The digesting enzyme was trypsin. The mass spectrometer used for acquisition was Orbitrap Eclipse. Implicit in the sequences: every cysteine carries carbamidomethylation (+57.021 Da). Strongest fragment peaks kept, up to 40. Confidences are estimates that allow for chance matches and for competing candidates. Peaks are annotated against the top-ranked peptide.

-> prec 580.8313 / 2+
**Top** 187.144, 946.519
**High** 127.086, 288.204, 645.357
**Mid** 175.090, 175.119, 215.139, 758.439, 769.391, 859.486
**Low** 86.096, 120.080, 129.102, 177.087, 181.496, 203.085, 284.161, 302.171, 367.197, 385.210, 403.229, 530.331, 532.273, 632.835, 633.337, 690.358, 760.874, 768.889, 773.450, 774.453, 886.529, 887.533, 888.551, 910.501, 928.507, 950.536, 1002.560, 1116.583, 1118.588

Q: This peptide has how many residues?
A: Residues: 10.

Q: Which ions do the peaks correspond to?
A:
m/z 86.10: Imm-L/I
m/z 175.12: y1
m/z 187.14: a2
m/z 215.14: b2
m/z 284.16: b3-H2O
m/z 288.20: y2
m/z 302.17: b3
m/z 385.21: b4-H2O
m/z 403.23: y3
m/z 532.27: y4
m/z 645.36: y5
m/z 859.49: y7
m/z 928.51: y8-H2O
m/z 946.52: y8

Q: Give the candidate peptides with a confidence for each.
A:
1. TLSTILEDLR | 0.99

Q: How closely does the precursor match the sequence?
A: The theoretical m/z is 580.8297, which gives an error of +2.7 ppm.

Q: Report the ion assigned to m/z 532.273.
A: The m/z 532.273 peak is y4, meaning the last 4 residues (EDLR), charge 1+.